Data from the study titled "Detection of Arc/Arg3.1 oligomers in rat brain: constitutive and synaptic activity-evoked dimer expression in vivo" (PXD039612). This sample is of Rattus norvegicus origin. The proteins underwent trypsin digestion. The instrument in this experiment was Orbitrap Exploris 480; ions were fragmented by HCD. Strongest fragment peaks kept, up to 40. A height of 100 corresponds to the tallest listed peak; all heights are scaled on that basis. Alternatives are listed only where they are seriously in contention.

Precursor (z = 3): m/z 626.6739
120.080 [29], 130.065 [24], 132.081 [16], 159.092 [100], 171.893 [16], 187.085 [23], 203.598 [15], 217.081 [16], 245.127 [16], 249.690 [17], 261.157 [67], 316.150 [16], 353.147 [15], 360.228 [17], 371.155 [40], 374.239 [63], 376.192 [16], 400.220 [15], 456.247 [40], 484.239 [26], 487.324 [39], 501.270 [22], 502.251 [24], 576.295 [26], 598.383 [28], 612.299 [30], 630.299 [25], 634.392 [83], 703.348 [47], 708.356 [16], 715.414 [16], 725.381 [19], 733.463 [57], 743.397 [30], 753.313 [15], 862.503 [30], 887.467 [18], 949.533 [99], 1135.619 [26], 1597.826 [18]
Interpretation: ETTGIQIWSEVFLINK
Est. probability: 0.99
Not ruled out: none
Modified residues: none | Chemical formula: C87H136N20O26 | Monoisotopic mass: 1876.9935 Da | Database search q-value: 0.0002 | Measured neutral mass: 1877.000 Da
Annotation: 120.08 (imm(F)), 159.09 (imm(W)), 217.08 (int(SE)), 261.16 (y_2), 316.15 (int(SEV)), 360.23 (int(VFL)), 371.16 (b_4-H2O), 374.24 (y_3), 400.22 (int(TGIQ)), 484.24 (b_5-H2O), 487.32 (y_4), 502.25 (b_5), 612.30 (b_6-H2O), 630.30 (b_6), 634.39 (y_5), 725.38 (b_7-H2O), 733.46 (y_6), 743.40 (b_7), 862.50 (y_7), 949.53 (y_8), 1135.62 (y_9)